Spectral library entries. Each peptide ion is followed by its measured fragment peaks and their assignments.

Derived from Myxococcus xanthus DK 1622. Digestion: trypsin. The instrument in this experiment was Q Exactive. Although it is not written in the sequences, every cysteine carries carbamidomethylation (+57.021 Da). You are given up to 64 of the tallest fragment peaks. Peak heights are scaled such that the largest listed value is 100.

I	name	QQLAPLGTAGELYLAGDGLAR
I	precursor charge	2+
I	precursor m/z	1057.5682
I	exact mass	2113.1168
146.093; 6
175.119; 11 (y1)
183.149; 10 (int(PL-CO))
185.091; 2
185.129; 3 (int(LA))
197.128; 2
211.119; 2
211.144; 3 (int(PL))
212.103; 3
226.119; 2
239.114; 9 (b2-H2O)
240.098; 20 (b2-NH3)
244.165; 2
257.124; 27 (b2)
263.138; 3
265.118; 2
268.166; 3 (int(PLG))
272.171; 2
283.139; 2
313.188; 3 (int(QLA))
325.188; 13
339.203; 2 (int(APLG))
341.183; 2
351.204; 3
352.198; 17 (b3-H2O)
353.182; 50 (b3-NH3)
369.213; 6 (int(PLGT))
370.210; 22 (b3)
383.194; 2
393.140; 2
412.187; 2
416.262; 33 (y4)
422.240; 2
423.236; 29 (b4-H2O)
424.219; 16 (b4-NH3)
441.247; 12 (b4)
588.308; 9 (y6)
626.310; 3
659.347; 10 (y7)
739.399; 2
772.432; 10 (y8)
828.441; 3 (y17-H2O++)
837.444; 18 (y17++)
872.966; 3 (y18++)
873.454; 3
902.459; 2
935.488; 12 (y9)
1006.502; 2
1048.569; 34 (y10)
1177.611; 3 (y11)
1234.646; 20 (y12)
1305.681; 16 (y13)
1321.668; 3
1406.734; 10 (y14)
1418.718; 9
1463.754; 28 (y15)
1466.802; 3
1556.880; 2
1576.832; 3 (y16)
1655.876; 3 (y17-H2O)
1656.887; 3 (y17-H2O 13C)
1673.885; 100 (y17)
1744.915; 18 (y18)
1857.995; 9 (y19)
$$$$
Estimated probability: 99%

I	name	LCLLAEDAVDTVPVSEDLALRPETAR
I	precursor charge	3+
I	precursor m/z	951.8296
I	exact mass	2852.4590
201.124; 13
218.151; 17
235.108; 14
246.127; 18 (a2)
263.141; 26
274.122; 77 (b2)
282.182; 14
296.197; 34 (int(VPV))
308.198; 24
346.139; 30
352.190; 33
359.173; 18
364.150; 28
365.220; 15
382.244; 9
387.207; 65 (b3)
458.244; 26 (y4-H2O)
493.208; 36
511.219; 8
513.807; 14 (y9++)
549.245; 8
573.300; 8 (y5)
640.325; 8
648.314; 19
671.878; 17
679.374; 8
715.347; 9
763.339; 23
777.412; 32 (y14++)
818.405; 9
876.430; 36
877.469; 48 (y16++)
890.464; 15
896.132; 100
918.499; 11
934.994; 39 (y17++)
935.494; 48 (y17++ 13C)
984.523; 33 (y18++)
989.519; 26
990.505; 15
1001.442; 13
1020.039; 29 (y19++)
1020.540; 43 (y19++ 13C)
1021.486; 13
1077.556; 37 (y20++)
1090.557; 74
1119.606; 49
1142.077; 38 (y21++)
1161.584; 16
1177.593; 51 (y22++)
1189.623; 41 (b22++)
1234.147; 27 (y23++)
1235.132; 18
1279.641; 58
1290.678; 19 (y24++)
1295.168; 19
1318.675; 41
1344.675; 23
1388.667; 8
1389.697; 20
1392.725; 17
1446.726; 51
1577.752; 8
1634.789; 22
$$$$
Estimated probability: 99%

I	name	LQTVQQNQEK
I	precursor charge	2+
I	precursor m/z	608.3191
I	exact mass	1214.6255
84.045; 3 (E-H2O immonium)
84.082; 5 (K-NH3 immonium)
86.097; 100 (L/I immonium)
101.072; 13 (Q immonium)
110.072; 13
129.066; 2
129.102; 5 (y1-H2O)
131.118; 49
147.113; 10 (y1)
166.472; 3
173.128; 4
175.119; 13
183.113; 4
208.097; 3
214.155; 3 (a2)
225.103; 3
225.123; 23 (b2-NH3)
226.083; 2
228.134; 9 (int(VQ))
230.114; 2 (int(QT))
242.150; 53 (b2)
243.109; 3 (int(QN))
246.156; 3
257.122; 3 (int(QQ))
258.145; 3 (y2-H2O)
276.165; 4
325.187; 10 (b3-H2O)
343.199; 10 (b3)
397.218; 3
414.247; 22
497.679; 3
513.752; 13
518.255; 15 (y4)
534.264; 3
542.770; 4 (y9-H2O++)
629.288; 4 (y5-NH3)
631.296; 26
646.315; 14 (y5)
757.349; 20 (y6-NH3)
759.355; 4
774.374; 21 (y6)
873.431; 18 (y7)
889.433; 9
957.466; 4 (y8-NH3)
974.490; 54 (y8)
988.418; 12
1085.518; 3 (y9-NH3)
$$$$
Estimated probability: 99%